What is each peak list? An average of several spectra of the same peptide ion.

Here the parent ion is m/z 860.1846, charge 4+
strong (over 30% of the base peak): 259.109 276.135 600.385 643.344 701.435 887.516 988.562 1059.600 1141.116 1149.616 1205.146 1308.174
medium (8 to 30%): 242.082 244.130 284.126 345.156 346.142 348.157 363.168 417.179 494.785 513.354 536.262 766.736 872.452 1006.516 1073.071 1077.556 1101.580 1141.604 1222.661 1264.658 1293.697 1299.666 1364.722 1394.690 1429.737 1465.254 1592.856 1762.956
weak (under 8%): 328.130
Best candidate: FQSFAEISTEPGPHFGLGLEAYATWTSPIRK
Estimated confidence: 99%
Chemical formula: C160H233N39O46
Monoisotopic mass: 3436.7092 Da
Intensity explained: 69%
Bond coverage: 16 of 30
Source protein: Exoribonuclease 2 (rnb, P30850)
Position in protein: 471-501
Interpreted peaks: {"b2-NH3": 259.109, "b2": 276.135, "int. EPG": 284.126, "b3-H2O": 345.156, "b3-NH3": 346.142, "int. FAE": 348.157, "b3": 363.168, "y8²⁺": 494.785, "y4": 513.354, "int. PGPHF": 536.262, "y5": 600.385, "y6": 701.435, "y21³⁺": 766.736, "y24³⁺": 872.452, "y7": 887.516, "y8": 988.562, "y9": 1059.600, "y21²⁺": 1149.616, "y10": 1222.661, "y23²⁺": 1264.658, "y11": 1293.697, "y24-NH3²⁺": 1299.666, "y24²⁺": 1308.174, "y25²⁺": 1364.722, "y14": 1592.856, "y16": 1762.956}

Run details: Taxon: Escherichia coli. Fragmentation: HCD.